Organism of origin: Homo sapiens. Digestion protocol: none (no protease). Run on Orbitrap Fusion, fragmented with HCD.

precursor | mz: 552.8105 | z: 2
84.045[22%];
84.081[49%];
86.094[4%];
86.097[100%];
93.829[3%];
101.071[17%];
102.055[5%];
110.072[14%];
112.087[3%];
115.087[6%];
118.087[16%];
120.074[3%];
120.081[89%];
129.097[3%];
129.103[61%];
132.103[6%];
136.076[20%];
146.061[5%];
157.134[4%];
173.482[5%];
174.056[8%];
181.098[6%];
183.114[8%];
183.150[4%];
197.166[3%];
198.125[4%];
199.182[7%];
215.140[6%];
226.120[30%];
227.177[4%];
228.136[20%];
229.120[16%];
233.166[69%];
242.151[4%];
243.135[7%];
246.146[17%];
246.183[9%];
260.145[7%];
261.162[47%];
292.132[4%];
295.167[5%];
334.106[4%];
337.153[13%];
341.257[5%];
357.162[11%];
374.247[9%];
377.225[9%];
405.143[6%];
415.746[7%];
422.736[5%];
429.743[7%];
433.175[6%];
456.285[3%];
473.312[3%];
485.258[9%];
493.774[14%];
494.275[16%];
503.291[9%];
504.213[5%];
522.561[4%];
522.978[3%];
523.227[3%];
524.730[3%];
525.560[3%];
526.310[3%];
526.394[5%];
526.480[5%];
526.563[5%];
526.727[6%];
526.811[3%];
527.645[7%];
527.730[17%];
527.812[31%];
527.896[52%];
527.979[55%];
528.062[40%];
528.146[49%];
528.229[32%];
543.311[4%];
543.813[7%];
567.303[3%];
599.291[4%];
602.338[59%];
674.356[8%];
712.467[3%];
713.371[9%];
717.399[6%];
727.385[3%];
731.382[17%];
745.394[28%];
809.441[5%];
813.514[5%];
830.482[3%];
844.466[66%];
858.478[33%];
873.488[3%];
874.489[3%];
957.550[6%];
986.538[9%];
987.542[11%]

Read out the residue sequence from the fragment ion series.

The precursor is at m/z 552.8105, its charge is 2+, and its neutral mass is 1103.606 Da.

y ions, from the C-terminus, starting at water plus a proton (19.018):
y1 118.087: +99.069 = V
y2 246.183: +128.096 = K
y3 377.225: +131.042 = M
y5 602.338: +225.113 = a gap (could be P + Q, in either order)
y6 731.382: +129.044 = E
y7 844.466: +113.084 = L/I
y8 957.550: +113.084 = L/I
End of the y ladder to MH+: 147.06 = F

b series, N-terminal end first, starting from the mass of a proton (1.007):
b2 261.162: +260.155 = a gap (could be F + L/I, in either order)
b3 374.247: +113.085 = L/I
b4 503.291: +129.044 = E
b? 987.542: +484.251 = a gap of unknown composition
Going from the last b ion to the whole peptide (MH+ minus water): 99.06 = V

So far the sequence reads FLLE<gap 225.113>MKV, with masses in place of the unread parts. Leu and Ile weigh the same, so both are written L.

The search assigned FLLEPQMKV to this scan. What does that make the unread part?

225.113 Da is PQ, whose residues add up to 225.111.
Whole peptide: calculated 1103.605 Da, measured 1103.606.

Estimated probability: 99%
What each peak is:
  86.097 L/I immonium
  120.081 F immonium
  233.166 a2+
  844.466 y7+
  602.338 y5+
  84.081 K-NH3 immonium
  261.162 b2+
  84.045 E-H2O immonium
  101.071 Q immonium
  731.382 y6+
  494.275 b8++
  118.087 y1+
  987.542 b8+
  357.162 int. PQM
  485.258 int. PQMK
  377.225 y3+
  503.291 b4+
  713.371 y6-H2O+
  374.247 b3+
  246.183 y2+
  543.813 prec-H2O++
  957.550 y8+
  422.736 y7++
  102.055 E immonium